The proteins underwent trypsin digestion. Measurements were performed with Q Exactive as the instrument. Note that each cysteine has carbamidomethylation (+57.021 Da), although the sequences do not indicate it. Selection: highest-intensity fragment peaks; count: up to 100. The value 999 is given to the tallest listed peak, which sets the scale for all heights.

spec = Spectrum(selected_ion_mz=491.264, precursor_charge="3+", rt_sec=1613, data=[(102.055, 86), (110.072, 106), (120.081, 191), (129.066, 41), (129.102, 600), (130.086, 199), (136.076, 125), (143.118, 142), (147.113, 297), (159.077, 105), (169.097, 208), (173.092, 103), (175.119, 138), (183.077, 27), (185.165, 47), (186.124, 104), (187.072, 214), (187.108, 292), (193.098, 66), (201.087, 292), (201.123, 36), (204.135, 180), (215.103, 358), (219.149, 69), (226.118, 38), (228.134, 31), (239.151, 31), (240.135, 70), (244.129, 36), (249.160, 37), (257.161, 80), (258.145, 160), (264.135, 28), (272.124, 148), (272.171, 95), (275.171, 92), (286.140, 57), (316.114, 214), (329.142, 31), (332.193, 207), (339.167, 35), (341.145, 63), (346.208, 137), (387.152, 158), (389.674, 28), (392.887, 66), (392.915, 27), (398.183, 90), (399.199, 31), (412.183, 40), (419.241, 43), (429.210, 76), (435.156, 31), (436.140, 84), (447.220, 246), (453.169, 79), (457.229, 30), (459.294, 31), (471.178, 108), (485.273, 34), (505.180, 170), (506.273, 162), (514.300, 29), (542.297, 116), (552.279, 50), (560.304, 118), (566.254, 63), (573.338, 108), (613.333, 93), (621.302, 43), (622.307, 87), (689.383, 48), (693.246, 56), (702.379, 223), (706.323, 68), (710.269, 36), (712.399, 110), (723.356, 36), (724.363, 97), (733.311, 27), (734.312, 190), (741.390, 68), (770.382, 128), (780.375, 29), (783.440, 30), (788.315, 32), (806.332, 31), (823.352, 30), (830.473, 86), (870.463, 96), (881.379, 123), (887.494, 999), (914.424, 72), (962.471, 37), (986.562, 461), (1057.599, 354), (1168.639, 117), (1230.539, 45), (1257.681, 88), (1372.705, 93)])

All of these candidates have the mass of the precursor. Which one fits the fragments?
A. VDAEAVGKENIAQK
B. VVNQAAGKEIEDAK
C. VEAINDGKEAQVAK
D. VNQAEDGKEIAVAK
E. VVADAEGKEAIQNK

Final answer: A, VDAEAVGKENIAQK. Matched ions (b and y): 14 for A, 2 for B, 3 for C, 2 for D and 7 for E.

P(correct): 99%
Peak labels: 887.49 [y8] | 129.10 [y1-H2O] | 986.56 [y9] | 215.10 [b2] | 1057.60 [y10] | 147.11 [y1] | 187.11 [a2] | 702.38 [y6] | 316.11 [int DAE] | 130.09 [y1-NH3] | 258.15 [a3] | 387.15 [int DAEA] | 272.12 [int AEA] | 346.21 [y3] | 1168.64 [y11-H2O] | 573.34 [y5] | 870.46 [y8-NH3] | 1372.71 [y13] | 275.17 [y2] | 1257.68 [y12] | 830.47 [y7] | 102.06 [imm E] | 257.16 [y2-H2O] | 429.21 [int GKEN] | 286.14 [b3] | 485.27 [y9-NH3^2] | 228.13 [int AVG] | 459.29 [y4]